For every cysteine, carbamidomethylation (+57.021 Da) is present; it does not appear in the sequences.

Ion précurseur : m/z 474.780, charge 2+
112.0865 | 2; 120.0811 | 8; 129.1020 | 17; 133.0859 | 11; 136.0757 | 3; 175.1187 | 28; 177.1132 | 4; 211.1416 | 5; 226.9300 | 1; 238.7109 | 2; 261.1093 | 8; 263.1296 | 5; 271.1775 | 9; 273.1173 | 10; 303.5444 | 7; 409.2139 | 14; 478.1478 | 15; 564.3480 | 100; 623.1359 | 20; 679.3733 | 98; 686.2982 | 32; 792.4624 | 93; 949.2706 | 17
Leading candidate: GVLDYLLR
Assignment confidence: firm
Modified residues: none | Monoisotopic mass: 947.5440 Da | Intensity explained: 69% | Backbone bonds with an ion: 4 of 7 | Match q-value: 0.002 | Organism: Chlamydomonas reinhardtii | Observed mass: 947.545 Da | Order not shown by the fragments: G1-V2, Y5-L7
Interpreted peaks:
175.1187: y1 +R
564.3480: y4 +YLL
679.3733: y5 +D
792.4624: y6 +L
271.1775: y2-NH3
129.1020: a2
112.0865: R-NH3 immonium
136.0757: Y immonium

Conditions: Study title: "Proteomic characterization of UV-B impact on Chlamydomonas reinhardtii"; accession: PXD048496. Source organism: Chlamydomonas reinhardtii. Sample details: material: cells, membrane-enriched pellet; treatment: UV-B; time: 16 h; medium: High Salt Medium. Proteins were digested with trypsin. What were the spectra measured on? Q Exactive HF.